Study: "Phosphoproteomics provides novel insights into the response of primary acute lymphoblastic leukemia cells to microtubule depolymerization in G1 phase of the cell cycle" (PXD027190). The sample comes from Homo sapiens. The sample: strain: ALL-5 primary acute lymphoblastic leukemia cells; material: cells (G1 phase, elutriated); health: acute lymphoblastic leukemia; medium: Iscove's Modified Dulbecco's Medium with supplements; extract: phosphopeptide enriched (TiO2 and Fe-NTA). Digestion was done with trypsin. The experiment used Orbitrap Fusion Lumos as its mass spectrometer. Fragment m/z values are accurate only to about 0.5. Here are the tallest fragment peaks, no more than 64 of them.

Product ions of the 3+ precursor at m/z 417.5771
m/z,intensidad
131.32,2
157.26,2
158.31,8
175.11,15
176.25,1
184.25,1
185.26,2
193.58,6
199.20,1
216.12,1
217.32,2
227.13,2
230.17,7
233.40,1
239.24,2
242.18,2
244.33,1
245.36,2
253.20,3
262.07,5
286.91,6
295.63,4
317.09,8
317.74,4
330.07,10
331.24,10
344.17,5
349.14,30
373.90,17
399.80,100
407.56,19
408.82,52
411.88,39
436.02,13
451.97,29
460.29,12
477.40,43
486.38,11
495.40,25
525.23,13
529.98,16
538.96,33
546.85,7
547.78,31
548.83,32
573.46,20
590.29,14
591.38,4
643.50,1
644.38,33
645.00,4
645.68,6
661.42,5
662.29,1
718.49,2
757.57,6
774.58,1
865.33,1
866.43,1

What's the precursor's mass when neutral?
From (m/z − 1.00728) × 3 we get 1249.709 Da.

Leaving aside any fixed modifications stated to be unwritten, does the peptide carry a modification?
Yes, the peptide carries a TMT 6/10/11-plex tag on the N-terminus.

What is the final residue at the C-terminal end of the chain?
R = arginine.

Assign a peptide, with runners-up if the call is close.
[TMT6plex]-RFGALQSSR
How sure: 0.99
Lower-ranked matches: nothing close

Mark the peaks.
175.11 y1 | 193.58 b1^2+ | 230.17 y4-H2O^2+ | 262.07 y2 | 349.14 y3 | 411.88 precursor-H2O^3+ | 451.97 b6^2+ | 477.40 y4 | 486.38 b7-H2O^2+ | 495.40 b7^2+ | 529.98 b8-H2O^2+ | 538.96 b8^2+ | 590.29 y5 or b3 | 718.49 y7

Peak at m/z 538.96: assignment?
The peak at m/z 538.96 belongs to b8^2+, i.e. the first 8 residues (RFGALQSS), charge 2+.

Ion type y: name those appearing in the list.
y1, y2, y3, y4 and y7.

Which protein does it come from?
Pyruvate dehydrogenase phosphatase regulatory subunit, mitochondrial (PDPR, Q8NCN5), residues 419 to 427.